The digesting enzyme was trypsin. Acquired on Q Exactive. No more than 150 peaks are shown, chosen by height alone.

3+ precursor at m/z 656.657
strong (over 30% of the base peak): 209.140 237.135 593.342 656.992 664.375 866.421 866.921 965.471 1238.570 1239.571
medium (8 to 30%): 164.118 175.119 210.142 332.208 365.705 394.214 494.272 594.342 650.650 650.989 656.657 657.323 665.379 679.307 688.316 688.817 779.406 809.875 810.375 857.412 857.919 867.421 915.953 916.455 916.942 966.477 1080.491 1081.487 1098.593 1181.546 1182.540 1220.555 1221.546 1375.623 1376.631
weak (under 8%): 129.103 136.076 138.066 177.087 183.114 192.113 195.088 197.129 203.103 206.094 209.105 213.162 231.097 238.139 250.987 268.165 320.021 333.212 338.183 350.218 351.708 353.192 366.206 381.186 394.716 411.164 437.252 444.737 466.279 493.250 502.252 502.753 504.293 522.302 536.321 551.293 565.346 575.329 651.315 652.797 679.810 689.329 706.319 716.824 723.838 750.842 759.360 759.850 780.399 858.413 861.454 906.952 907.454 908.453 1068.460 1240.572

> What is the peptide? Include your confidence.
HVLTAAHGTDGEDQVVYR
Match probability: 0.99

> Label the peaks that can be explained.
136.076 [immonium Y], 175.119 [y1], 195.088 [internal HG], 209.105 [internal AH], 209.140 [a2], 210.142 [a2 13C], 213.162 [internal VL], 237.135 [b2], 238.139 [b2 13C], 332.208 [b3-H2O], 333.212 [b3-H2O 13C], 338.183 [y2], 350.218 [b3], 365.705 [b7++], 366.206 [b7++ 13C], 381.186 [internal TAAH], 394.214 [b8++], 394.716 [b8++ 13C], 411.164 [internal HGTD], 437.252 [y3], 444.737 [b9++], 493.250 [b10-H2O++], 502.252 [b10++], 502.753 [b10++ 13C], 504.293 [b5-H2O], 522.302 [b5], 536.321 [y4], 565.346 [a6], 575.329 [b6-H2O], 593.342 [b6], 594.342 [b6 13C], 650.650 [prec-H2O+++], 650.989 [prec-H2O+++ 13C], 651.315 [prec-H2O+++ 13C2], 652.797 [b13++], 656.657 [prec+++], 656.992 [prec+++ 13C], 657.323 [prec+++ 13C2], 664.375 [y5], 665.379 [y5 13C], 679.307 [y12-H2O++], 679.810 [y12-H2O++ 13C], 688.316 [y12++], 688.817 [y12++ 13C], 689.329 [y12++ 13C2], 716.824 [b14++], 723.838 [y13++], 750.842 [y14-NH3++], 759.360 [y14++], 759.850 [y14++ 13C], 779.406 [y6], 780.399 [y6 13C], 809.875 [y15++], 810.375 [y15++ 13C], 857.412 [y16-H2O++], 857.919 [y16-H2O++ 13C], 858.413 [y16-H2O++ 13C2], 866.421 [y16++], 866.921 [y16++ 13C], 867.421 [y16++ 13C2], 906.952 [y17-H2O++], 907.454 [y17-H2O++ 13C], 915.953 [y17++], 916.455 [y17++ 13C], 916.942 [y17++ 13C2], 965.471 [y8], 966.477 [y8 13C], 1080.491 [y9], 1081.487 [y9 13C], 1181.546 [y10], 1182.540 [y10 13C], 1220.555 [y11-H2O], 1221.546 [y11-H2O 13C], 1238.570 [y11], 1239.571 [y11 13C], 1240.572 [y11 13C2], 1375.623 [y12], 1376.631 [y12 13C]

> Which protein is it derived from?
Phenolphthiocerol/phthiocerol polyketide synthase subunit B (ppsB, P9WQE5), residues 1110 to 1127.

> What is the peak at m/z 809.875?
m/z 809.875 is due to y15++, that is, the last 15 residues (TAAHGTDGEDQVVYR), charge 2+.